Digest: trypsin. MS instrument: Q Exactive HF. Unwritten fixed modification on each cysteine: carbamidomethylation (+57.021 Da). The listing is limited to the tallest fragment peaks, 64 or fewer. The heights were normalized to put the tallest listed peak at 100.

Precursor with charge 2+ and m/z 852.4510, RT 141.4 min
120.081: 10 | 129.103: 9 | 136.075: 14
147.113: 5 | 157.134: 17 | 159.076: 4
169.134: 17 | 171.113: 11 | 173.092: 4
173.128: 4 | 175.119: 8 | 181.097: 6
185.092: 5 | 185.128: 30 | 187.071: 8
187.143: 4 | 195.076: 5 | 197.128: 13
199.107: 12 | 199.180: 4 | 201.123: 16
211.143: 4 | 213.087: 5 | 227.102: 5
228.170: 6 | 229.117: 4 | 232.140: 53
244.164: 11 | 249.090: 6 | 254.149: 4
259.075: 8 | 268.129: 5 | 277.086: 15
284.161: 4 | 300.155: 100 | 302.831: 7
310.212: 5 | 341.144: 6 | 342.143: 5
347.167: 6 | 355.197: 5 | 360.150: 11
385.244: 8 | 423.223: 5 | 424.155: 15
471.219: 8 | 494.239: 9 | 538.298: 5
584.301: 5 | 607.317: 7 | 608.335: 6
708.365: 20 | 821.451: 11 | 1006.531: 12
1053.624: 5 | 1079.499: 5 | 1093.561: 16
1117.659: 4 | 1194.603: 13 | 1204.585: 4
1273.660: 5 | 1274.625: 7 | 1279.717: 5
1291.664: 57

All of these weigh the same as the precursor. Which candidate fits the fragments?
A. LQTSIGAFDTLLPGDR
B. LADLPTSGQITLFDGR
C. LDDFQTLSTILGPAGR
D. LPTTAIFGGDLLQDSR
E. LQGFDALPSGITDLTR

(B)

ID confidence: 99%
Annotation: y1 (175.12); y2 (232.14); y3 (347.17); y4 (494.24); y5 (607.32); y6 (708.37); y7 (821.45); y9 (1006.53); y10 (1093.56); y11 (1194.60); y12 (1291.66); b2 (185.13); b3 (300.16); y12-H2O (1273.66); y12-NH3 (1274.63); a2 (157.13); int(AD-CO) (159.08); int(PT-CO) (171.11); int(PT-H2O) (181.10); int(AD) (187.07); int(PT) (199.11); int(DL-CO) (201.12); int(LP) (211.14); int(DL) (229.12); int(PTSGQ) (471.22); int(PTSGQI) (584.30); immonium F (120.08)